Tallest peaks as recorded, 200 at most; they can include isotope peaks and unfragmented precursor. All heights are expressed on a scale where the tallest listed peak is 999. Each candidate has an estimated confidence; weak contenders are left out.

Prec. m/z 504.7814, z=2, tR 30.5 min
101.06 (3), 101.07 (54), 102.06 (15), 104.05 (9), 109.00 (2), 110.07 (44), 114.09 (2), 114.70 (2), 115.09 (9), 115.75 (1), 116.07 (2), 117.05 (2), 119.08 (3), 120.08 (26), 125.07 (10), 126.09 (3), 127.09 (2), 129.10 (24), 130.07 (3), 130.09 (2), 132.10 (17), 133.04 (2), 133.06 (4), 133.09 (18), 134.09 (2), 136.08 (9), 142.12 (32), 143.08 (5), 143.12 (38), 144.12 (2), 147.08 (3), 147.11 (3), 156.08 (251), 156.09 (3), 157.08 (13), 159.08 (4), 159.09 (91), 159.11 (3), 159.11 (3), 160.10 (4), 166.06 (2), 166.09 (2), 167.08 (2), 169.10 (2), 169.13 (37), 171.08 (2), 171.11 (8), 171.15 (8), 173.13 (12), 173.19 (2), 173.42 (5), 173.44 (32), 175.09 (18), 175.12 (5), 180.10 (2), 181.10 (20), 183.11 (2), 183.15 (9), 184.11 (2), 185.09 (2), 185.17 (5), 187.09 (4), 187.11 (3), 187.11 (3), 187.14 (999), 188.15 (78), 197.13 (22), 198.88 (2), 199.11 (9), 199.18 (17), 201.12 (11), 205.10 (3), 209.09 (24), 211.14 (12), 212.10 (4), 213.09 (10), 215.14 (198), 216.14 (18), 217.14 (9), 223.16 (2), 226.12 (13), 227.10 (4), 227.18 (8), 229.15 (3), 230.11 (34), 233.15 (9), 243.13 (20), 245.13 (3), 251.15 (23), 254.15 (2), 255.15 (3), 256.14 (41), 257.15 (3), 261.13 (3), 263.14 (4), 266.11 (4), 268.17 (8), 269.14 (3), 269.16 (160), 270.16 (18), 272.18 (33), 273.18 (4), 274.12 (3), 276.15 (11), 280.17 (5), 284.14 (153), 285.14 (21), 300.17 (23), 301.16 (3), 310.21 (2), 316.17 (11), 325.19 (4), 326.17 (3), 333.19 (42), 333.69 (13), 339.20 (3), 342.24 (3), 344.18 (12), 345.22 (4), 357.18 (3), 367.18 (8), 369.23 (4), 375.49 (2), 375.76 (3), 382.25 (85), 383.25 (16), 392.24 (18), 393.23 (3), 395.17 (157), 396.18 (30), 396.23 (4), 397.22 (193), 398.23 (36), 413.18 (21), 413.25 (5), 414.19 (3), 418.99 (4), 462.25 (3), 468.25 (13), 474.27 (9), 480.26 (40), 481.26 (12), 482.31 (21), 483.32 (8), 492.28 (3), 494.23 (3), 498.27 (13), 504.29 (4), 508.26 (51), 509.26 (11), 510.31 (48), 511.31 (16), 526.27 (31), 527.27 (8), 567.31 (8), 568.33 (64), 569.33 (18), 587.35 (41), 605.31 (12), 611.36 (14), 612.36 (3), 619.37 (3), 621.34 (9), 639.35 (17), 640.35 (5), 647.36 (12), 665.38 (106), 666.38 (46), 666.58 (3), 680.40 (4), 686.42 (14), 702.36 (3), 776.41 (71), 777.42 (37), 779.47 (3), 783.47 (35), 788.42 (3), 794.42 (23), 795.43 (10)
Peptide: TIEPWLLH
P(correct): 99%
Modified residues: none
Calculated mass: 1007.5440 Da
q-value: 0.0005
Cleavage: one end was not made by the enzyme
Annotated peaks: 102.06 -> imm E; 110.07 -> imm H; 156.08 -> y1+; 157.08 -> y1+ M+1; 159.09 -> imm W; 160.10 -> imm W M+1; 187.14 -> a2+; 188.15 -> a2+ M+1; 197.13 -> b2-H2O+; 199.11 -> internal EP-CO; 199.18 -> internal LL-CO; 209.09 -> internal EP-H2O; 215.14 -> b2+; 216.14 -> b2+ M+1; 227.10 -> internal EP; 227.18 -> internal LL; 243.13 -> internal IE; 251.15 -> y2-H2O+; 256.14 -> internal PW-CO; 257.15 -> internal PW-CO M+1; 269.16 -> y2+; 270.16 -> y2+ M+1; 272.18 -> internal WL-CO; 273.18 -> internal WL-CO M+1; 284.14 -> internal PW; 285.14 -> internal PW M+1; 300.17 -> internal WL; 326.17 -> b3-H2O+; 333.19 -> y5++; 333.69 -> y5++ M+1; 344.18 -> b3+; 382.25 -> y3+; 383.25 -> y3+ M+1; 395.17 -> internal EPW-H2O; 396.18 -> internal EPW-H2O M+1; 397.22 -> internal PWL; 398.23 -> internal PWL M+1; 413.18 -> internal EPW; 414.19 -> internal EPW M+1; 510.31 -> internal PWLL; 511.31 -> internal PWLL M+1; 526.27 -> internal IEPW; 527.27 -> internal IEPW M+1; 568.33 -> y4+; 569.33 -> y4+ M+1; 665.38 -> y5+; 666.38 -> y5+ M+1; 776.41 -> y6-H2O+; 777.42 -> y6-H2O+ M+1; 794.42 -> y6+; 795.43 -> y6+ M+1

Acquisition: The sample is from Arabidopsis thaliana. Sample details: strain: T87 cell line; material: cultured cells; genotype: stably expressing 3xFLAG-10xHis-NRPE1 and GFP; extract: anti-FLAG affinity purified Pol V complex; medium: JPL3 medium. The proteins had been digested by trypsin. Mass spectrometer Q Exactive, fragmentation HCD.